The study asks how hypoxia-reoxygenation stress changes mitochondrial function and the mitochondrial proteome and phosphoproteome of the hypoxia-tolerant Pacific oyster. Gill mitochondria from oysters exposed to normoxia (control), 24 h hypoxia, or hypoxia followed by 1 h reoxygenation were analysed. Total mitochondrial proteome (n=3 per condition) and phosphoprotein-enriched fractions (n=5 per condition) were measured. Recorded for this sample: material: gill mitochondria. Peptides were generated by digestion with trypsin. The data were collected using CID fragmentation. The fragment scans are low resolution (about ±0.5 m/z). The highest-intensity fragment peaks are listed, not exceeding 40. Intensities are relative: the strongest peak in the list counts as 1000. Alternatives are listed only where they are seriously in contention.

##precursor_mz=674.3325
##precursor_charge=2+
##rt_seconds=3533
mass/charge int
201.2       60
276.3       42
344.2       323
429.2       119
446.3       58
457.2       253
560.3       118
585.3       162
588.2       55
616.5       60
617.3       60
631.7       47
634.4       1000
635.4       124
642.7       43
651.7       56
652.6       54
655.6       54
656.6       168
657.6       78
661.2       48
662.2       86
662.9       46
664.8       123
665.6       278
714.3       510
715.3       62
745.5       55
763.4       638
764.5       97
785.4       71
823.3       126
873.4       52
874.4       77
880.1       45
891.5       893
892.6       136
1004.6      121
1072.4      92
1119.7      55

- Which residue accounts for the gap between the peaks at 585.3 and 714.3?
  Gap of 129.0 observed, consistent with residue mass 129.0 for glutamate (E).

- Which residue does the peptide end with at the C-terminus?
  Arginine, written R.

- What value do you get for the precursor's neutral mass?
  1346.650 Da, obtained as 2 × (m/z − 1.00728).

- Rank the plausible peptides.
  * DLDIQEPFNTR | confident, 99%

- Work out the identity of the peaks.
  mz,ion
634.4,y_5
891.5,y_7
763.4,y_6
714.3,b_6
344.2,b_3
665.6,precursor-H2O++
457.2,b_4
585.3,b_5
892.6,y_7 isotope
635.4,y_5 isotope
1004.6,y_8
429.2,a_4
560.3,y_9++
764.5,y_6 isotope
1072.4,b_9
874.4,y_7-NH3
715.3,b_6 isotope
617.3,y_5-NH3
616.5,y_5-H2O
201.2,a_2
446.3,y_7++
745.5,y_6-H2O
1119.7,y_9
873.4,y_7-H2O
276.3,y_2

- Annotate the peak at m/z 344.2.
  m/z 344.2 represents b_3, namely the first 3 residues (DLD), charge 1+.

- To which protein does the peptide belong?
  Protocadherin Fat 4 (CGI_10003930, K1PY39), residues 990 to 1000 (not unique: other genes encoding it, 1).

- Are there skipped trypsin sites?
  Count: 0.